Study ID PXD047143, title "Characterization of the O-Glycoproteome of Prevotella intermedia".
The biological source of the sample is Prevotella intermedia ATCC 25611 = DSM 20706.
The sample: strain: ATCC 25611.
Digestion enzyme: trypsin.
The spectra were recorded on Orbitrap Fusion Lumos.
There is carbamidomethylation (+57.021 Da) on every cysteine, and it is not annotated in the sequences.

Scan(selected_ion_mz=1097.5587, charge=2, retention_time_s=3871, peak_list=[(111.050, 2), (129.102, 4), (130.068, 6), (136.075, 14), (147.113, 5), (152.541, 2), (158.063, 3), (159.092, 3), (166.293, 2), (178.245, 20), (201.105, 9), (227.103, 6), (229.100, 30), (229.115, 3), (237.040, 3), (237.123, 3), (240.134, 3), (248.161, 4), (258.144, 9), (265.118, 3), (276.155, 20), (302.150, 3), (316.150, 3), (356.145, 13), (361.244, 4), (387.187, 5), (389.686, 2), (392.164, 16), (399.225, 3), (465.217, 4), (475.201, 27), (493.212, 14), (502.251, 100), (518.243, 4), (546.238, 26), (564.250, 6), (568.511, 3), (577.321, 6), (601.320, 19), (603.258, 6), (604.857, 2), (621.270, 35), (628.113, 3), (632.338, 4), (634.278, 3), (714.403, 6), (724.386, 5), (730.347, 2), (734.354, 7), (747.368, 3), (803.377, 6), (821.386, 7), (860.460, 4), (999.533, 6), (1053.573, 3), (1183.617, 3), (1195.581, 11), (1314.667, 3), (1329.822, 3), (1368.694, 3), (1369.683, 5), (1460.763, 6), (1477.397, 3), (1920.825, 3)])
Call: [Delta:H(2)C(2)]-MAYTAGLSFNLGDIIVPEEK - 90%
Modified residues: an acetaldehyde adduct on the N-terminus
Calculated mass: 2193.1028 Da
Explained intensity: 78%
Bonds covered: 14 of 19
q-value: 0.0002
Organism: Prevotella intermedia
Order taken from the database: F9-L11, G12-I14, P17-E18
What each peak is: {"y4": 502.251, "b6": 621.270, "b2": 229.100, "b4-H2O": 475.201, "b5-H2O": 546.238, "y2": 276.155, "y5": 601.320, "b3": 392.164, "b4": 493.212, "Y immonium": 136.075, "internal-PEE": 356.145, "b11": 1195.581, "y2-H2O": 258.144, "a2": 201.105, "b8": 821.386, "b7": 734.354, "y6": 714.403, "y9": 999.533, "b8-H2O": 803.377, "internal-PE": 227.103, "y13": 1460.763, "b5": 564.250, "b6-H2O": 603.258, "a1": 130.068, "y3-H2O": 387.187, "y1": 147.113, "y1-H2O": 129.102, "a4": 465.217, "internal-YT": 265.118, "b1": 158.063, "internal-YT-CO": 237.123, "internal-LGDI": 399.225}